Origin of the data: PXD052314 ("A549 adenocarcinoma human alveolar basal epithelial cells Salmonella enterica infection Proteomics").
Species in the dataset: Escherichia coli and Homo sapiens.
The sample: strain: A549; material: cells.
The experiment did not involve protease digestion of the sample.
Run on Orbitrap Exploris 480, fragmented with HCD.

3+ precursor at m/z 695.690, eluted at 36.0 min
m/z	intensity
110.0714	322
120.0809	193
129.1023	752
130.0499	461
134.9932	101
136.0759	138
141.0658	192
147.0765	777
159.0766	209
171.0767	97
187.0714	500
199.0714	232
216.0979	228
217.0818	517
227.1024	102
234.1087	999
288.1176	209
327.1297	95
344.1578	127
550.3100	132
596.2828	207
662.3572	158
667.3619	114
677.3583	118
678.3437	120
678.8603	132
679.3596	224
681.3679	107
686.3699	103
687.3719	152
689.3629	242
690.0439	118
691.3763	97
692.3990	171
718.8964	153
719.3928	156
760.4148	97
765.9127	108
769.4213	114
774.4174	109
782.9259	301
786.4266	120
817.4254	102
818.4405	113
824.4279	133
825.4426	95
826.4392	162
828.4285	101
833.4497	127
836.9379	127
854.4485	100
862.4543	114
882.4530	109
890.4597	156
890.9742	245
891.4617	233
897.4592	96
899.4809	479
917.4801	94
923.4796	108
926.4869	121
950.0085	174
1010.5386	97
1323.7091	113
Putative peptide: ADTPENLRLKQQSELQSQ
Assignment confidence: probable
Modified residues: none; Calculated monoisotopic mass: 2084.0498 Da; Bond coverage: 8 of 17; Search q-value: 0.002; From protein: LIM and SH3 domain protein 1 (LASP1, Q14847); Location: 66-83; Species: Homo sapiens; Residues the ladder does not order: A1-D2, P4-E5, N6-R8, K10-L15
Fragment matches:
  130.0499 y1-NH3
  147.0765 y1
  159.0766 a2
  187.0714 b2
  216.0979 y2-H2O
  217.0818 y2-NH3
  227.1024 internal PE
  234.1087 y2
  288.1176 b3
  344.1578 y3-H2O
  689.3629 b12-NH3++
  786.4266 y13++
  862.4543 b15++
  890.4597 y15-H2O++
  890.9742 y15-NH3++
  897.4592 b8
  899.4809 y15++
  917.4801 b16-H2O++
  926.4869 b16++
  950.0085 y16++
  1010.5386 b9